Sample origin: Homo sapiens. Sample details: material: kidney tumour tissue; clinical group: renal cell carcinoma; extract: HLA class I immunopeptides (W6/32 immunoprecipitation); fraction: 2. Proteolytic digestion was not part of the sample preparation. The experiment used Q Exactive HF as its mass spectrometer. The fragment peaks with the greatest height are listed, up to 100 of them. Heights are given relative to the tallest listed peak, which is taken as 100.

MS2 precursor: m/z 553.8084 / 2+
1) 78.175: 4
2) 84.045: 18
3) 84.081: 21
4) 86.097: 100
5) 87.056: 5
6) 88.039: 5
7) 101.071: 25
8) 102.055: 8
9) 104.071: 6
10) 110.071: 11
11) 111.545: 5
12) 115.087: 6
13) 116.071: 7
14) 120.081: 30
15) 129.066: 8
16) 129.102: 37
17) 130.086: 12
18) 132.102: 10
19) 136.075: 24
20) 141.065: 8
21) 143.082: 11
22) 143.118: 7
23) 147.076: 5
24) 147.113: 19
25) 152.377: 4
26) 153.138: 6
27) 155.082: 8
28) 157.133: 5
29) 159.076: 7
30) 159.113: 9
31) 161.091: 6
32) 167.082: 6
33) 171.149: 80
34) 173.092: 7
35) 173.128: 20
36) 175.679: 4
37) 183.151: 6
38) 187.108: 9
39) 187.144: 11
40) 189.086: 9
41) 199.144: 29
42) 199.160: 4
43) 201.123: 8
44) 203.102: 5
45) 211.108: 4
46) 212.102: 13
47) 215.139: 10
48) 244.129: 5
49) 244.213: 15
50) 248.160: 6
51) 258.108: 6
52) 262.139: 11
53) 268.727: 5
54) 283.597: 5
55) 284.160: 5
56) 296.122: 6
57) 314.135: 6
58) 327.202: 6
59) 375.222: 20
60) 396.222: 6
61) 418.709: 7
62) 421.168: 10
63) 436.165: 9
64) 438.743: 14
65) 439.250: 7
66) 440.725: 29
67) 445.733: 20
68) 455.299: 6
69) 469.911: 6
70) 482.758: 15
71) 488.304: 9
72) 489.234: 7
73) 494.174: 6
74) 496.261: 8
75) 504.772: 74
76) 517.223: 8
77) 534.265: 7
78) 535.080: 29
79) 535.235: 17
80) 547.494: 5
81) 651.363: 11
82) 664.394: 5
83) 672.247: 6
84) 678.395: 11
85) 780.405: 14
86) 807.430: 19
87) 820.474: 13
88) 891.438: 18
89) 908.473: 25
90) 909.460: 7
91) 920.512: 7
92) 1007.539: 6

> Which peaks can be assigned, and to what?
y(1) 147.113
y(2) 262.139
y(3) 375.222
y(4) 488.304
y(5) 651.363
y(6) 780.405
y(7) 908.473
y(8) 1007.539
b(2) 199.144
b(3) 327.202
y(1)-H2O 129.102
y(1)-NH3 130.086
y(2)-H2O 244.129
y(7)-NH3 891.438
y(7)-H2O^2 445.733
a(2) 171.149
internal-QEY 421.168
imm(E-H2O) 84.045
imm(K-NH3) 84.081
imm(L/I) 86.097
imm(D) 88.039
imm(Q) 101.071
imm(E) 102.055
imm(Y) 136.075

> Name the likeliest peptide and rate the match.
VVQEYILDK
Probability: 0.99

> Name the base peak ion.
The ion observed at m/z 86.097 is imm(L/I). It represents the immonium ion of leucine or isoleucine.